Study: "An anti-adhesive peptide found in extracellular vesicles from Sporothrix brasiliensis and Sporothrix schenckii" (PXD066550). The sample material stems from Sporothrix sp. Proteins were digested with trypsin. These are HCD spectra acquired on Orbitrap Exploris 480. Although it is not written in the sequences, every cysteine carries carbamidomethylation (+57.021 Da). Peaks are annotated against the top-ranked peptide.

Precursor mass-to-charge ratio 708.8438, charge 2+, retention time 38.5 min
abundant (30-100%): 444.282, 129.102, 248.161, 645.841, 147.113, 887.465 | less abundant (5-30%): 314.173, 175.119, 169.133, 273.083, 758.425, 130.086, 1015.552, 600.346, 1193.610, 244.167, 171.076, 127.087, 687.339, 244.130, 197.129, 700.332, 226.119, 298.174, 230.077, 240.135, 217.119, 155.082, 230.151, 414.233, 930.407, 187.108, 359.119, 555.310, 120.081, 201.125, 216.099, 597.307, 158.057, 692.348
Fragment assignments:
- 444.282: y_4
- 129.102: y_1-H2O
- 248.161: y_2
- 147.113: y_1
- 887.465: y_7
- 169.133: int(PV-CO)
- 273.083: b_2
- 758.425: y_6
- 130.086: y_1-NH3
- 1015.552: y_8
- 197.129: int(PV)
- 700.332: parent-NH3^2
- 226.119: int(QP)
- 298.174: int(PVT)
- 230.151: y_2-H2O
- 555.310: y_5-NH3
- 201.125: int(VT)
- 158.057: b_1
Suggested sequence: [Carbamyl]-NDEKEWQPVTK (90%)
Monoisotopic mass: 1415.6681 Da
Precursor error: +3.5 ppm
Share of listed intensity explained: 61%
Measured neutral mass: 1415.673 Da